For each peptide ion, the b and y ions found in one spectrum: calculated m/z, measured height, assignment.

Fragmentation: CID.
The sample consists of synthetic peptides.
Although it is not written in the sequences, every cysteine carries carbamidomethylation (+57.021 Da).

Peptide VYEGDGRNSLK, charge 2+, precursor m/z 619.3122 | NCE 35
260.197	4	y2
263.139	31	b2
309.190	1	y5^2
337.701	15	y6^2
347.229	4	y3
389.180	1	b7^2
392.182	9	b3
395.214	1	y7^2
423.725	37	y8^2
446.201	1	b8^2
449.203	2	b4
461.272	8	y4
488.246	63	y9^2
489.717	6	b9^2
546.259	15	b10^2
564.230	23	b5
569.778	98	y10^2
621.251	1	b6
674.394	88	y6
777.353	8	b7
789.421	14	y7
846.443	89	y8
891.396	8	b8
975.485	100	y9
978.428	19	b9
1091.512	78	b10
1138.549	8	y10

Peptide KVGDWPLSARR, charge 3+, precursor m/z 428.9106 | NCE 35
143.100	1	b3^2
166.114	1	y2^2
175.119	2	y1
200.613	1	b4^2
201.632	1	y3^2
228.171	1	b2
245.148	1	y4^2
285.192	1	b3
301.690	1	y5^2
331.220	1	y2
342.179	1	b6^2
400.219	9	b4
402.257	1	y3
443.256	100	y7^2
489.289	3	y4
555.806	1	b10^2
586.298	2	b5
602.373	1	y5
683.351	1	b6
699.426	1	y6
796.435	1	b7
883.467	1	b8
885.505	1	y7
954.504	1	b9
1000.532	1	y8

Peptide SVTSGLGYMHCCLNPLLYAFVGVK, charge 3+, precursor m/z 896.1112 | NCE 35
275.173	2	y5^2
288.155	4	b3
303.203	6	y3
375.187	6	b4
392.224	3	y7^2
402.271	10	y4
432.209	3	b5
505.308	4	y9^2
517.242	4	b10^2
545.293	7	b6
549.340	16	y5
553.834	30	y10^2
597.258	6	b11^2
602.314	12	b7
610.856	19	y11^2
620.377	27	y6
667.398	6	y12^2
677.273	8	b12^2
733.815	16	b13^2
747.413	18	y13^2
765.378	26	b8
783.440	96	y7
790.836	51	b14^2
827.428	10	y14^2
839.363	33	b15^2
952.447	52	b17^2
961.478	16	y16^2
1009.608	11	y9
1033.477	23	b10
1033.979	23	b18^2
1043.010	10	y17^2
1069.497	15	b19^2
1071.520	73	y18^2
1106.661	100	y10
1143.031	11	b20^2
1156.573	12	y20^2
1192.565	12	b21^2
1193.508	9	b11
1200.089	22	y21^2
1220.704	22	y11
1250.613	68	y22^2
1270.610	21	b23^2
1333.788	5	y12
1353.538	4	b12
1466.623	8	b13
1493.818	3	y13
1580.665	14	b14
1653.849	1	y14
1677.718	1	b15
1790.802	1	b16
1790.908	1	y15

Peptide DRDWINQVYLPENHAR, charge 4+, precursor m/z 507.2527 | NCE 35
175.119	1	y1
192.111	1	y3^2
209.438	1	y5^3
246.156	1	y2
249.133	1	y4^2
272.135	1	b2
279.484	1	y7^3
287.124	1	b4^2
313.654	1	y5^2
333.838	3	y8^3
343.666	3	b5^2
362.180	5	y6^2
366.861	2	y9^3
383.215	1	y3
400.688	6	b6^2
409.547	5	y10^3
418.722	7	y7^2
447.562	20	y11^3
464.717	19	b7^2
485.256	2	y12^3
497.258	4	y4
500.254	100	y8^2
514.251	9	b8^2
549.788	30	y9^2
573.242	4	b4
585.625	1	y14^3
594.285	1	b14^3
595.783	2	b9^2
613.817	12	y10^2
626.300	1	y5
637.659	1	y15^3
670.839	3	y11^2
686.326	10	b5
723.353	2	y6
727.381	1	y12^2
765.373	1	b12^2
800.369	3	b6
836.437	1	y7
877.934	1	y14^2
928.427	3	b7
999.501	1	y8
1027.496	1	b8
1098.569	1	y9

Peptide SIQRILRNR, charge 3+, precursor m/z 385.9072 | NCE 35
145.085	1	y2^2
175.119	74	y1
201.123	49	b2
223.135	5	y3^2
243.145	8	b4^2
279.677	20	y4^2
289.162	29	y2
299.687	19	b5^2
329.182	14	b3
336.219	54	y5^2
414.270	15	y6^2
434.280	64	b7^2
445.263	17	y3
478.299	92	y7^2
485.283	36	b4
491.301	100	b8^2
558.347	4	y4
598.367	14	b5
671.431	5	y5
711.451	5	b6
827.532	1	y6
867.552	1	b7

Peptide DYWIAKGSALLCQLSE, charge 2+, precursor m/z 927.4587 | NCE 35
279.098	5	b2
348.177	8	y3
461.227	11	b8^2
465.177	20	b3
476.235	17	y4
496.745	11	b9^2
553.287	28	b10^2
578.261	25	b4
603.313	15	y11^2
609.830	8	b11^2
636.266	67	y5
649.298	43	b5
695.374	13	y13^2
749.350	68	y6
753.874	42	b13^2
777.393	24	b6
788.414	44	y14^2
810.416	88	b14^2
834.414	31	b7
853.932	72	b15^2
862.434	94	y7
921.446	5	b8
933.471	24	y8
992.484	46	b9
1020.503	3	y9
1077.525	43	y10
1105.568	52	b10
1205.620	32	y11
1218.652	100	b11
1276.657	30	y12
1378.682	23	b12
1389.741	14	y13
1506.741	13	b13
1575.820	6	y14
1619.825	8	b14
1706.857	1	b15

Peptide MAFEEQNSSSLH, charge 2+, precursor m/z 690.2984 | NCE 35
203.085	2	b2
269.161	2	y2
322.654	1	y6^2
350.153	17	b3
356.193	9	y3
386.683	1	y7^2
443.225	18	y4
451.204	6	y8^2
479.196	13	b4
515.725	2	y9^2
530.257	22	y5
589.260	100	y10^2
608.238	18	b5
624.778	16	y11^2
644.300	41	y6
736.297	15	b6
772.358	26	y7
850.340	10	b7
901.401	59	y8
937.372	9	b8
1024.404	5	b9
1030.444	42	y9
1111.436	1	b10
1177.512	22	y10
1224.520	4	b11
1248.549	4	y11

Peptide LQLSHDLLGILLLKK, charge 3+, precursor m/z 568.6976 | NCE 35
194.650	1	y3^2
242.150	10	b2
251.192	1	y4^2
275.208	1	y2
290.166	1	b5^2
307.734	1	y5^2
347.680	1	b6^2
355.234	2	b3
364.276	1	y6^2
388.292	2	y3
392.786	3	y7^2
404.222	1	b7^2
442.266	1	b4
449.328	2	y8^2
460.764	1	b8^2
489.274	2	b9^2
501.376	7	y4
505.870	2	y9^2
545.816	2	b10^2
563.384	1	y10^2
579.325	1	b5
602.358	1	b11^2
614.460	9	y5
631.913	6	y11^2
658.900	1	b12^2
675.429	13	y12^2
694.352	2	b6
715.443	1	b13^2
727.544	3	y6
731.971	100	y13^2
779.490	1	b14^2
784.565	11	y7
796.001	8	y14^2
807.436	4	b7
897.650	2	y8
920.520	2	b8
977.541	4	b9
1010.734	1	y9
1090.625	3	b10
1125.760	1	y10
1203.710	1	b11
1262.819	1	y11
1316.794	1	b12
1349.851	1	y12
1429.878	1	b13

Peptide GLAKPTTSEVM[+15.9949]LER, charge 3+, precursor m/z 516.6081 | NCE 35
171.113	7	b2
175.119	10	y1
209.126	1	y3^2
234.152	1	b5^2
242.150	3	b3
282.644	13	y4^2
304.162	33	y2
332.178	40	y5^2
335.200	2	b7^2
370.245	21	b4
378.716	6	b8^2
396.700	10	y6^2
417.246	49	y3
440.216	25	y7^2
443.237	33	b9^2
467.298	1	b5
490.740	6	y8^2
492.772	67	b10^2
541.263	1	y9^2
564.281	100	y4
566.289	33	b11^2
568.345	4	b6
589.790	7	y10^2
622.831	31	b12^2
653.837	5	y11^2
663.349	53	y5
669.393	22	b7
687.353	29	b13^2
689.356	77	y12^2
756.425	12	b8
792.392	12	y6
879.424	4	y7
885.468	46	b9
980.472	1	y8
984.536	6	b10
1081.519	1	y9
1131.571	1	b11
1178.572	1	y10

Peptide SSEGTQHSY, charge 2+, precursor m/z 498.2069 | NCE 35
175.071	16	b2
182.081	19	y1
269.113	19	y2
304.114	12	b3
318.143	1	y5^2
361.135	1	b4
364.154	4	b7^2
406.172	35	y3
407.670	20	b8^2
411.175	68	y7^2
454.691	15	y8^2
462.183	50	b5
534.231	33	y4
590.242	5	b6
635.278	29	y5
692.300	100	y6
727.301	5	b7
814.333	27	b8
821.342	71	y7

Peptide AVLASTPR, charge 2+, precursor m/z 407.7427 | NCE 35
171.113	98	b2
175.119	3	y1
266.148	1	y5^2
272.172	6	y2
284.197	28	b3
322.690	69	y6^2
355.234	32	b4
373.219	13	y3
442.266	19	b5
460.251	48	y4
531.289	49	y5
543.314	3	b6
640.366	1	b7
644.373	100	y6
743.441	1	y7